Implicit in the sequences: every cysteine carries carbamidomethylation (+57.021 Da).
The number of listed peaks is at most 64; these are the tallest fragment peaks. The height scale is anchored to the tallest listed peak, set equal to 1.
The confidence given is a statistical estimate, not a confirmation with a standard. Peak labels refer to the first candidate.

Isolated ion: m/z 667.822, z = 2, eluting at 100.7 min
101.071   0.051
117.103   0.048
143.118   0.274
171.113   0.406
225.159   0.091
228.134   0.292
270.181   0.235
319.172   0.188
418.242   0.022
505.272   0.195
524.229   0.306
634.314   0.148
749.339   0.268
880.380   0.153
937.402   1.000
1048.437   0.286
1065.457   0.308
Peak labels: 319.172 is y3 +SGR, 418.242 is y4 +V, 505.272 is y5 +S, 634.314 is y6 +E, 749.339 is y7 +D, 880.380 is y8 +M, 937.402 is y9 +G, 1065.457 is y10 +Q, 171.113 is b2 +GL, 270.181 is b3 +V, 1048.437 is y10-NH3, 524.229 is y10-H2O++, 143.118 is a2, 228.134 is internal VQ, 101.071 is imm Q
Best match: GLVQGMDESVSGR
P(correct): 95%
Matched intensity: 97%; Bond coverage: 9 of 12; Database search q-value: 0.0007; From protein: Elongation factor G 1 (fusA, Q88QN8); Protein positions: 652-664; Protein's organism: Pseudomonas putida; Measured neutral mass: 1333.629 Da; Order not fixed by the main ion series: G1-L2, S11-R13

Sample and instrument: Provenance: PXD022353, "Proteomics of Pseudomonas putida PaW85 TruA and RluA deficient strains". The sample derives from Pseudomonas putida KT2440. Sample details: strain: PaW85 (KT2440 isogenic); material: whole cells; genotype: wild type; medium: M9 glucose + casamino acids; time: mid-log phase. The protease used was trypsin. Acquired on LTQ Orbitrap XL.